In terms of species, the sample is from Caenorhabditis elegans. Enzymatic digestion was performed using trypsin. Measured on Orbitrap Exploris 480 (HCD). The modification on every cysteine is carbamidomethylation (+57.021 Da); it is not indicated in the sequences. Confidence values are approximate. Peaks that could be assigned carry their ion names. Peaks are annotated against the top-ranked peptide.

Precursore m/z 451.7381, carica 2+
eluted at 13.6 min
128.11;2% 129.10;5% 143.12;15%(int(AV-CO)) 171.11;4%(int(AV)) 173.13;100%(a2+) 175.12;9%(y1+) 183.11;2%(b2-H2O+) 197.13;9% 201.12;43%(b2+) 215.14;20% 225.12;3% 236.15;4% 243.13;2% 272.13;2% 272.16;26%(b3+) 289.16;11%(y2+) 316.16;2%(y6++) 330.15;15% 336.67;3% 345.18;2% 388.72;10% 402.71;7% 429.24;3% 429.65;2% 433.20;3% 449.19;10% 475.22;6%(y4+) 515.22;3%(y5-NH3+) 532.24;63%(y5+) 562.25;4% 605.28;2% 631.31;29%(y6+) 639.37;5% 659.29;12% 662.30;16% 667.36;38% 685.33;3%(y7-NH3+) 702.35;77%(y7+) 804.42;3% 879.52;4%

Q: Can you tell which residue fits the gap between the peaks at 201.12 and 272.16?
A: Spacing 71.04 -> alanine (A), residue mass 71.04.

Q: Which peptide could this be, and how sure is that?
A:
1. SIAVGGENR - 99%